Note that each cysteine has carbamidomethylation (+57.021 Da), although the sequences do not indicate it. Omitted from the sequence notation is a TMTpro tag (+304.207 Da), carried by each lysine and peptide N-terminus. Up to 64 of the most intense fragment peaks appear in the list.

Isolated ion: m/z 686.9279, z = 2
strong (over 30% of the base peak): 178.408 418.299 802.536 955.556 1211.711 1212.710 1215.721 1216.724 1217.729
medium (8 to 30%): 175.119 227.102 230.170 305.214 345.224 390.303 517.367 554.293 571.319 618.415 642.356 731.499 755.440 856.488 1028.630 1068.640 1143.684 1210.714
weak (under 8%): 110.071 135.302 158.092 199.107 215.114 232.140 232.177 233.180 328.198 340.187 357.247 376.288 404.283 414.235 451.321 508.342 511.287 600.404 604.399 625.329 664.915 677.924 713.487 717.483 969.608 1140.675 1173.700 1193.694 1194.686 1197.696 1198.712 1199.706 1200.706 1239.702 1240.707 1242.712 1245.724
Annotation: [(175.119, "y1"), (232.140, "y2"), (345.224, "y3"), (571.319, "y5"), (642.356, "y6"), (755.440, "y7"), (856.488, "y8"), (955.556, "y9"), (418.299, "b1"), (517.367, "b2"), (618.415, "b3"), (731.499, "b4"), (802.536, "b5"), (1028.630, "b7"), (158.092, "y1-NH3"), (215.114, "y2-NH3"), (328.198, "y3-NH3"), (554.293, "y5-NH3"), (625.329, "y6-NH3"), (600.404, "b3-H2O"), (713.487, "b4-H2O"), (390.303, "a1"), (677.924, "precursor-H2O^2"), (340.187, "internal-PEL"), (305.214, "intact tag")]
Proposed sequence: IVTLAPELGR, firm
Molecular formula: C56[13C]7H110N14[15N]2O17 | Monoisotopic mass: 1371.8410 Da | Mass error: +0.2 ppm | Explained intensity: 36% | Cleavages seen: 8 of 9 | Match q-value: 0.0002 | Protein's organism: Homo sapiens

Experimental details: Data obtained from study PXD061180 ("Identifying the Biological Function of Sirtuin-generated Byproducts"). Sampled organism(s): Homo sapiens. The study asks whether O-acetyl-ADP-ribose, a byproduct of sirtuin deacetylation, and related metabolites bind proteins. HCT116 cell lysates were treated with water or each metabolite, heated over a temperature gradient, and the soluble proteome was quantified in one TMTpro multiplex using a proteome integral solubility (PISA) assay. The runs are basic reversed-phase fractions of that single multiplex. The sample: strain: HCT116; material: cell lysate; extract: soluble fraction after 48-58 °C heat gradient; multiplexed treatments: water control, O-acetyl-ADP-ribose, ADP-ribose, nicotinamide, NAD, AMP (1 mM each). Proteolysis: trypsin. MS instrument: Orbitrap Fusion Lumos | fragmentation: HCD.